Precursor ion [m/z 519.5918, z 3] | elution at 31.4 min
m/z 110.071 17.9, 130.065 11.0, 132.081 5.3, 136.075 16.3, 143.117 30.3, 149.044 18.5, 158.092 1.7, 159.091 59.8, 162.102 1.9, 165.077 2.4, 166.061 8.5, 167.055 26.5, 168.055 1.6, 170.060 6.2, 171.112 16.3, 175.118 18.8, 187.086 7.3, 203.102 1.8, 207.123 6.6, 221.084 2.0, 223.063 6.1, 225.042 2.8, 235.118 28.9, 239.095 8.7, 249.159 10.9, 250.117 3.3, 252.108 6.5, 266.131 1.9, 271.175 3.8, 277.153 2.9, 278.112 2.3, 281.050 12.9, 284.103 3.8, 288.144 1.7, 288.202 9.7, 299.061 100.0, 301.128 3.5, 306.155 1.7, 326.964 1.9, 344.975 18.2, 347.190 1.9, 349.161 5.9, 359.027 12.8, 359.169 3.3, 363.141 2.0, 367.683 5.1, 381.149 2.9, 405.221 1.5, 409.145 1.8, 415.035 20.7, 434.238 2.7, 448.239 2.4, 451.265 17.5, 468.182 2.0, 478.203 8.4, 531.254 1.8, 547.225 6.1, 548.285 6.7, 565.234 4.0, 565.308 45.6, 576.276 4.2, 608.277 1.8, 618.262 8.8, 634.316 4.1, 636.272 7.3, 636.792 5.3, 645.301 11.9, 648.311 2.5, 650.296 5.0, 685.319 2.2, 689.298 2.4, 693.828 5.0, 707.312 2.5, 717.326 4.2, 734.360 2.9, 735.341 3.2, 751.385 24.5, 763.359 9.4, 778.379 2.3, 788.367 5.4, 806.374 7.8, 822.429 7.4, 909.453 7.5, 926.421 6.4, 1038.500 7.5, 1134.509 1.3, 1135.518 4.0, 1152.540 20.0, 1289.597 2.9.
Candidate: VAPHNESAWNYLR
Confidence: 99%
Other candidates: none found
Error: +0.3 ppm | Backbone bonds with an ion: 11 of 12 | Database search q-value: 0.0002
Labelled peaks: 110.071 (Imm-H); 136.075 (Imm-Y); 143.117 (a2); 158.092 (y1-NH3); 159.091 (Imm-W); 171.112 (b2); 175.118 (y1); 207.123 (int PH-CO); 235.118 (int PH); 250.117 (int NY-CO); 252.108 (int HN); 271.175 (y2-NH3); 278.112 (int NY); 288.202 (y2); 301.128 (int WN); 306.155 (int APH); 349.161 (int PHN); 359.169 (b7-H2O++); 363.141 (int HNE-H2O); 367.683 (y5-NH3++); 381.149 (int HNE); 405.221 (b4); 434.238 (y3-NH3); 451.265 (y3); 468.182 (int HNES); 478.203 (int PHNE); 548.285 (y4-NH3); 565.234 (int PHNES); 565.308 (y4); 636.272 (int PHNESA); 636.792 (y10-NH3++); 645.301 (y10++); 648.311 (b6); 685.319 (y11-NH3++); 693.828 (y11++); 717.326 (b7-H2O); 734.360 (y5-NH3); 735.341 (b7); 751.385 (y5); 778.379 (a8); 788.367 (b8-H2O); 806.374 (b8); 822.429 (y6); 909.453 (y7); 1038.500 (y8); 1135.518 (y9-NH3); 1152.540 (y9); 1289.597 (y10)
Further peaks fit a co-eluting peptide: LYEWTAEK (2+), giving 277.153 (b2); 347.190 (y3); 448.239 (y4); 634.316 (y5); 763.359 (y6); 926.421 (y7)

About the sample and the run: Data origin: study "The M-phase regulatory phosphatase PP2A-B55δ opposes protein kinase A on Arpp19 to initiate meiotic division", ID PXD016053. The sample was prepared from Xenopus laevis. The study asks which phosphatase dephosphorylates Arpp19 at serine 109 to release Xenopus oocytes from prophase arrest in response to progesterone, and identifies PP2A-B55δ. Proteomic analysis by LC-MS/MS was used in support of this work. Protease: trypsin. The spectra were recorded on Q Exactive Plus.